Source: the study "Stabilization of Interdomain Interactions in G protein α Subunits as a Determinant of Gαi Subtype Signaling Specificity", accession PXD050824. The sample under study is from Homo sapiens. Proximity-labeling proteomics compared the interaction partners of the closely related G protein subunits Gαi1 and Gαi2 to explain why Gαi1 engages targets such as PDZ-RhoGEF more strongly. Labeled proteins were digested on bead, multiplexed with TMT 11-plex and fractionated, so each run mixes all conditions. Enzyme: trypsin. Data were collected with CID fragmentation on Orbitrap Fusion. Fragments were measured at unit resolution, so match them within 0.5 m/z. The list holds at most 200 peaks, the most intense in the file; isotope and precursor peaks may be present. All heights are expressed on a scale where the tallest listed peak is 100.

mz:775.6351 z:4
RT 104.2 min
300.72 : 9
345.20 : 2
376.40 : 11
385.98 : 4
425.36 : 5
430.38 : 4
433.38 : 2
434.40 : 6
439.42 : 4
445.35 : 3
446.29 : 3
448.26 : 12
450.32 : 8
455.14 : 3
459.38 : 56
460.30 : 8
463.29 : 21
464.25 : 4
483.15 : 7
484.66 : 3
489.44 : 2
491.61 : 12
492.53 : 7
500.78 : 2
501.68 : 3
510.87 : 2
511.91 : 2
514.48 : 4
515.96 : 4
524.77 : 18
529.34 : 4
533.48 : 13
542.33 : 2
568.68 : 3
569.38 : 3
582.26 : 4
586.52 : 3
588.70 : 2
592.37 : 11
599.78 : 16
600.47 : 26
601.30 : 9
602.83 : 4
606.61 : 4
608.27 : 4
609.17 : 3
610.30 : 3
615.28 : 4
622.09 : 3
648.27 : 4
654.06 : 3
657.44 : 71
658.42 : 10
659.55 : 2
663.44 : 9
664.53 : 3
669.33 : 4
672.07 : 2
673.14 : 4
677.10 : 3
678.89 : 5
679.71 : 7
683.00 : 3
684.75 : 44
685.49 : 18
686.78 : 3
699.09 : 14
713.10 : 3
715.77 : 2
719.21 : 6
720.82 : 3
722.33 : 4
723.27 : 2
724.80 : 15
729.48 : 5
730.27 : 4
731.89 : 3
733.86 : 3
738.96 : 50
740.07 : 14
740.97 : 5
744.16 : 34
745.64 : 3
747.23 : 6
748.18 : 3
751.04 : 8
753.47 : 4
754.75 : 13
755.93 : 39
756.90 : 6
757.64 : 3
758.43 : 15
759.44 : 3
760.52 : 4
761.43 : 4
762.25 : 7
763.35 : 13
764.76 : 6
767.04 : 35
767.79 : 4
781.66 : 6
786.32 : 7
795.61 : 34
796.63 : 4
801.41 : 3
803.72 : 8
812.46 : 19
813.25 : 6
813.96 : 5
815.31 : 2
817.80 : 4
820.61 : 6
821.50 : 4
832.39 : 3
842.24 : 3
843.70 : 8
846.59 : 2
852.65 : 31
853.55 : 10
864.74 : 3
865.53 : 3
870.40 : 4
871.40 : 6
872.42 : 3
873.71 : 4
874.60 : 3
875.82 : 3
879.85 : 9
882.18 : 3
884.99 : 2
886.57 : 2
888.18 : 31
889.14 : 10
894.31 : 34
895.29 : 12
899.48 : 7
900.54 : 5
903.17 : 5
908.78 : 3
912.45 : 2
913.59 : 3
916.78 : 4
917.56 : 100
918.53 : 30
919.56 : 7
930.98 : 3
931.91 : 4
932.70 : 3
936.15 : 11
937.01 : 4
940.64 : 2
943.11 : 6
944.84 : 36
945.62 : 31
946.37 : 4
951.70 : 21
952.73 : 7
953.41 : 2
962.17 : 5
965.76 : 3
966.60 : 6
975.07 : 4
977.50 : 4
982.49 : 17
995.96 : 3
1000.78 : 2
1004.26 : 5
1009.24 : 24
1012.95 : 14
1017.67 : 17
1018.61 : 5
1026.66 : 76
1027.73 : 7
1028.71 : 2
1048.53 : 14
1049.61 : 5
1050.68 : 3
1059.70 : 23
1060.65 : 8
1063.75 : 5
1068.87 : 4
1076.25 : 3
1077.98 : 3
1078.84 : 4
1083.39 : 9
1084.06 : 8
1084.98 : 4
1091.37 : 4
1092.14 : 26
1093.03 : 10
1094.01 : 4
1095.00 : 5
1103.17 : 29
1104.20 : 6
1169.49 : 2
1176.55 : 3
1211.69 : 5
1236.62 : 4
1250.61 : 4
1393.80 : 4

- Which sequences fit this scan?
  [+229.1629]-LSVQTHSTDDYINANYMPGYHSK[+229.1629] (confidence 0.99)

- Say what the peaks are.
  376.40 (y1), 463.29 (y2), 600.47 (y3), 300.72 (y3(2+)), 763.35 (y4), 917.56 (y6), 459.38 (y6(2+)), 1048.53 (y7), 524.77 (y7(2+)), 1211.69 (y8), 663.44 (y9(2+)), 699.09 (y10(2+)), 755.93 (y11(2+)), 812.46 (y12(2+)), 894.31 (y13(2+)), 951.70 (y14(2+)), 1009.24 (y15(2+)), 1059.70 (y16(2+)), 1103.17 (y17(2+)), 430.38 (b2), 529.34 (b3), 657.44 (b4), 758.43 (b5), 448.26 (b6(2+)), 982.49 (b7), 599.78 (b9(2+)), 738.96 (b11(2+)), 795.61 (b12(2+)), 852.65 (b13(2+)), 888.18 (b14(2+)), 944.84 (b15(2+)), 1026.66 (b16(2+)), 1092.14 (b17(2+)), 843.70 (b13-H2O(2+)), 936.15 (b15-H2O(2+)), 1017.67 (b16-H2O(2+)), 464.25 (y2 iso1), 601.30 (y3 iso1), 658.42 (b4 iso1), 759.44 (b5 iso1), 918.53 (y6 iso1), 1049.61 (y7 iso1)

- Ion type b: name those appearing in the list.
  b2, b3, b4, b5, b6, b7, b9, b11, b12, b13, b14, b15, b16 and b17.

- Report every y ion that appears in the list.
  y1, y2, y3, y4, y6, y7, y8, y9, y10, y11, y12, y13, y14, y15, y16 and y17.

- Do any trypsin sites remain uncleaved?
  Missed cleavages: none.

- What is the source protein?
  Receptor-type tyrosine-protein phosphatase eta (PTPRJ, Q12913), residues 1084 to 1106.